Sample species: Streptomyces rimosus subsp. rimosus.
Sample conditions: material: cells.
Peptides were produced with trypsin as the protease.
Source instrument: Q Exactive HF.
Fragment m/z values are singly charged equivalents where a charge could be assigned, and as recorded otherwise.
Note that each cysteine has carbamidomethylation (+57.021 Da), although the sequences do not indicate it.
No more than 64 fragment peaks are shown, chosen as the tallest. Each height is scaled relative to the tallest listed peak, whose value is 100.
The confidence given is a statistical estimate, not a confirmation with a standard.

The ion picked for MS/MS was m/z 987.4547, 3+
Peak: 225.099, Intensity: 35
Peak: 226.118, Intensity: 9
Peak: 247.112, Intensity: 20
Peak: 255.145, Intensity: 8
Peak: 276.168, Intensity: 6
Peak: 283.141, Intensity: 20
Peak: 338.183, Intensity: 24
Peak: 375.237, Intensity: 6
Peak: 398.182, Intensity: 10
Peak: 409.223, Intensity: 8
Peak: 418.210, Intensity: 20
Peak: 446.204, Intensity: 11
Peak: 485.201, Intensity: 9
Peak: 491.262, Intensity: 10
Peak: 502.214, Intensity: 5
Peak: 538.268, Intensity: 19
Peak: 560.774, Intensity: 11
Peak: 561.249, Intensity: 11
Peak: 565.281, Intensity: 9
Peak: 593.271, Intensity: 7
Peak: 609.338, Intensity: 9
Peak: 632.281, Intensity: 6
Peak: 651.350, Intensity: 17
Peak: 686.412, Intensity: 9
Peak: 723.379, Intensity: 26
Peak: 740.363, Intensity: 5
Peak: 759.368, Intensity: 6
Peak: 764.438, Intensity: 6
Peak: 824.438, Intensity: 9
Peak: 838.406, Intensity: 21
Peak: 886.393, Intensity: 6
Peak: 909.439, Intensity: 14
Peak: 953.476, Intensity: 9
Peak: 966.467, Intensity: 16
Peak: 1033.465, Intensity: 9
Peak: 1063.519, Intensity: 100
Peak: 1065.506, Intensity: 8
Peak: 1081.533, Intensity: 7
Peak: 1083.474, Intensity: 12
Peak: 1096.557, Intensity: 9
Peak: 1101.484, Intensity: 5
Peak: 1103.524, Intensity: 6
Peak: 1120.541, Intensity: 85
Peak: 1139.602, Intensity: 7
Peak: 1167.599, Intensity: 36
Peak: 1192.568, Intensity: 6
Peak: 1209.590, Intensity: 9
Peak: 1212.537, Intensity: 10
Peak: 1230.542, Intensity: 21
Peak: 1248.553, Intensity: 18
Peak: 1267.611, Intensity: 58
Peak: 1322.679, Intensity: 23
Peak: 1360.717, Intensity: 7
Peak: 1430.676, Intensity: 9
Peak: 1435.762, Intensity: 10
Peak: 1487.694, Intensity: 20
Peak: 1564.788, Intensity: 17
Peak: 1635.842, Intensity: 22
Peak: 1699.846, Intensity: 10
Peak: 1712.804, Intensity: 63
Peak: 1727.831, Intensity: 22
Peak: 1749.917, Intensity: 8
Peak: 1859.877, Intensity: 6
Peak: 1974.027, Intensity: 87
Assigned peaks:
  276.168 y2
  375.237 y3
  609.338 y5
  723.379 y6
  838.406 y7
  909.439 y8
  966.467 y9
  1063.519 y10
  1120.541 y11
  560.774 y11 2+
  1267.611 y12
  1430.676 y13
  1487.694 y14
  1712.804 y17
  1859.877 y18
  1101.484 b14
  1248.553 b15
  1103.524 y11-NH3
  1083.474 b14-H2O
  1230.542 b15-H2O
  226.118 PGA internal
  283.141 PGAG internal
  446.204 PGAGY internal
  485.201 PGGGTD internal
  593.271 PGAGYF internal
Best hit: GGTPGGGTDTGTAAFPGAGYFGPGADNAYVTR
P(correct): 0.90
Runners-up: none
Mods: none | Chemical formula: C129H186N36O45 | Monoisotopic mass: 2959.3373 Da | Share of listed intensity explained: 50% | From protein: NlpC/P60 domain-containing protein (SRIMR7_26005, A0ABY3Z630) | Protein positions: 256-287 | Taxon: Streptomyces rimosus | Measured neutral mass: 2959.342 Da | Peptide ends: one end was not made by the enzyme